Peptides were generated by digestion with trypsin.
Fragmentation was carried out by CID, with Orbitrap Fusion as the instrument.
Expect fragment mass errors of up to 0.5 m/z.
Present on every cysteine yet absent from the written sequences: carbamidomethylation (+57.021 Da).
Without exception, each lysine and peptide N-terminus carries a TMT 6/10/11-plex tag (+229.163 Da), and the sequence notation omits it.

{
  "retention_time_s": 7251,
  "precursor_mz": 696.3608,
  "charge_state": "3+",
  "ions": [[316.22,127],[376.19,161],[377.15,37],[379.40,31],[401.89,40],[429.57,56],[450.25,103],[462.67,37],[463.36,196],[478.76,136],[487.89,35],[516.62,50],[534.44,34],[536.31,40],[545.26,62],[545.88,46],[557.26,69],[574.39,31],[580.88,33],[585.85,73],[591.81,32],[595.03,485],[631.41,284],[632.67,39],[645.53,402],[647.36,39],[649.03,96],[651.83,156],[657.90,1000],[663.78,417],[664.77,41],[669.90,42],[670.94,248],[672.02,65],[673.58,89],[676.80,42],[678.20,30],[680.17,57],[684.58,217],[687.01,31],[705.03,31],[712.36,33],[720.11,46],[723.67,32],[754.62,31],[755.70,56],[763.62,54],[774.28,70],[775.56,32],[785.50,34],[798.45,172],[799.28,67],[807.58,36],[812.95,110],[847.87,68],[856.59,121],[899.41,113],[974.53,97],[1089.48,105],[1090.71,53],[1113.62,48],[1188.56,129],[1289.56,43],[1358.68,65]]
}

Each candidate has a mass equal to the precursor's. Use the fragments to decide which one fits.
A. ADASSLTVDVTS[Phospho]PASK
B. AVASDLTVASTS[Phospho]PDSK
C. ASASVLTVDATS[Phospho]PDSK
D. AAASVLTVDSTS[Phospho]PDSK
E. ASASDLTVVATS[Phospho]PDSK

Answer: A (ADASSLTVDVTS[Phospho]PASK). Matching b and y ions: 16 for A, 3 for B, 4 for C, 3 for D and 7 for E.

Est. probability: 99%
Fragment annotation: 316.22 y4(2+) | 376.19 y1 | 377.15 y1 13C | 450.25 y6(2+) | 463.36 y2 | 478.76 b8-H2O(2+) | 487.89 b8(2+) | 534.44 y3 | 536.31 b9-H2O(2+) | 545.26 b9(2+) | 574.39 b4 | 585.85 b10-H2O(2+) | 595.03 b10(2+) | 631.41 y4 | 645.53 b11(2+) | 663.78 p-H3PO4(3+) | 774.28 b6 | 798.45 y5 | 799.28 y5 13C | 807.58 b15-H3PO4(2+) | 812.95 b14(2+) | 856.59 b15(2+) | 899.41 y6 | 974.53 b8 | 1089.48 b9 | 1113.62 y8 | 1188.56 b10 | 1289.56 b11 | 1358.68 b12-H3PO4